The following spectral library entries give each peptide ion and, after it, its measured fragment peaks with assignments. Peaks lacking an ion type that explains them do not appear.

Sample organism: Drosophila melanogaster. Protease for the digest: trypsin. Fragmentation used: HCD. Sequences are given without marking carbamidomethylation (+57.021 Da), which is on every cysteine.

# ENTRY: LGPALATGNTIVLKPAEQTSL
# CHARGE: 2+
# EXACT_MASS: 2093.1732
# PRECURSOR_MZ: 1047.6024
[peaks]
> (141.103, 11) internal PA-CO
> (169.098, 24) internal PA
> (185.129, 10) internal AL
> (201.124, 18) y2-H2O
> (215.140, 13) internal TI
> (226.119, 27) internal GPA
> (268.166, 14) b3
> (282.182, 30) internal PAL
> (311.209, 50) a4
> (339.204, 65) b4
> (353.221, 9) internal PALA
> (424.293, 59) a5
> (426.199, 19) internal PAEQ
> (452.289, 47) b5
> (495.331, 36) a6
> (511.292, 14) internal PALATG
> (523.326, 44) b6
> (527.250, 11) internal PAEQT
> (606.365, 17) b7-H2O
> (614.279, 13) internal PAEQTS
> (624.374, 14) b7
> (727.366, 10) y7-H2O
> (745.376, 100) y7
> (855.456, 14) y8-H2O
> (873.471, 73) y8
> (878.476, 15) b10-H2O
> (986.553, 34) y9
> (991.564, 10) b11-H2O
> (1085.626, 44) y10
> (1090.630, 13) b12-H2O
> (1108.638, 27) b12
> (1198.703, 21) y11
> (1299.750, 25) y12
> (1413.798, 15) y13
> (1470.816, 34) y14
> (1554.839, 10) y15-NH3
> (1571.864, 35) y15
> (1642.911, 38) y16
Posterior probability: 0.99

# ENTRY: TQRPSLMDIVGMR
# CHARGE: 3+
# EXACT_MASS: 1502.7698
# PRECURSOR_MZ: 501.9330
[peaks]
> (104.054, 37) imm M
> (158.093, 9) y1-NH3
> (161.075, 5) internal GM-CO
> (175.120, 29) y1
> (185.166, 9) internal IV-CO
> (189.070, 5) internal GM
> (201.124, 15) internal SL
> (213.161, 5) internal IV
> (229.119, 6) internal DI
> (230.115, 7) b2
> (247.076, 10) internal MD
> (289.135, 5) y2-NH3
> (306.161, 5) y2
> (341.195, 7) internal RPS
> (346.155, 10) y3-NH3
> (360.160, 5) internal LMD
> (363.183, 73) y3
> (386.216, 12) b3
> (445.225, 7) y4-NH3
> (462.251, 100) y4
> (465.231, 4) b8^2
> (542.308, 4) a5
> (544.245, 5) internal PSLMD
> (552.292, 4) b5-H2O
> (570.301, 19) b5
> (575.337, 38) y5
> (655.392, 28) a6
> (683.386, 52) b6
> (690.363, 67) y6
> (786.433, 5) a7
> (814.432, 9) b7
> (821.404, 17) y7
> (929.456, 85) b8
> (1042.540, 10) b9
Posterior probability: 0.99

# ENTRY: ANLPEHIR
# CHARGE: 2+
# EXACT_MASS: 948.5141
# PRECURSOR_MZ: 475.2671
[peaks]
> (110.072, 5) imm H
> (158.093, 8) a2
> (169.061, 15) b2-NH3
> (175.120, 22) y1
> (186.088, 71) b2
> (288.204, 3) y2
> (299.172, 4) b3
> (326.183, 15) y5^2
> (364.163, 3) internal PEH
> (382.726, 4) y6^2
> (408.237, 2) y3-NH3
> (425.263, 14) y3
> (466.753, 3) precursor-NH3^2
> (554.307, 10) y4
> (634.332, 5) y5-NH3
> (651.360, 100) y5
> (764.444, 11) y6
Posterior probability: 0.99

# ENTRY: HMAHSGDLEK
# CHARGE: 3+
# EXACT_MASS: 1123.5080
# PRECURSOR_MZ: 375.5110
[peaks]
> (102.056, 12) imm E
> (104.054, 5) imm M
> (110.072, 72) imm H
> (129.103, 100) y1-H2O
> (130.087, 49) y1-NH3
> (147.113, 62) y1
> (239.106, 10) b4^2
> (258.146, 8) y2-H2O
> (260.089, 7) internal SGD
> (269.108, 15) b2
> (276.157, 9) y2
> (322.134, 13) b3-H2O
> (340.144, 10) b3
> (359.642, 6) b7-H2O^2
> (368.646, 27) b7^2
> (389.241, 6) y3
> (449.208, 5) a4
> (477.204, 5) b4
> (561.290, 6) y5
> (648.323, 9) y6
> (736.288, 11) b7
Posterior probability: 0.99

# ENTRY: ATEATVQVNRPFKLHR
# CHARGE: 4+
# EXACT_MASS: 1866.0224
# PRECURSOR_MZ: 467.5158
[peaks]
> (101.072, 10) imm Q
> (102.056, 16) imm E
> (110.072, 11) imm H
> (145.098, 46) a2
> (155.082, 23) b2-H2O
> (158.093, 18) y1-NH3
> (173.093, 43) b2
> (173.129, 30) internal TV-CO
> (175.120, 32) y1
> (183.077, 7) internal EA-H2O
> (201.088, 8) internal EA
> (201.124, 8) internal TV
> (203.104, 18) internal TE-CO
> (213.088, 6) internal TE-H2O
> (228.135, 6) internal VQ
> (231.098, 14) internal TE
> (284.125, 21) b3-H2O
> (302.136, 8) b3
> (312.179, 6) y2
> (425.264, 7) y3
> (534.317, 20) y8^2
> (575.339, 5) y9-NH3^2
> (583.851, 54) y9^2
> (639.369, 34) y10-NH3^2
> (647.881, 100) y10^2
> (697.415, 37) y11^2
> (747.940, 28) y12^2
> (748.443, 36) y12^2 isotope
> (783.458, 21) y13^2
> (797.482, 12) y6
Posterior probability: 0.99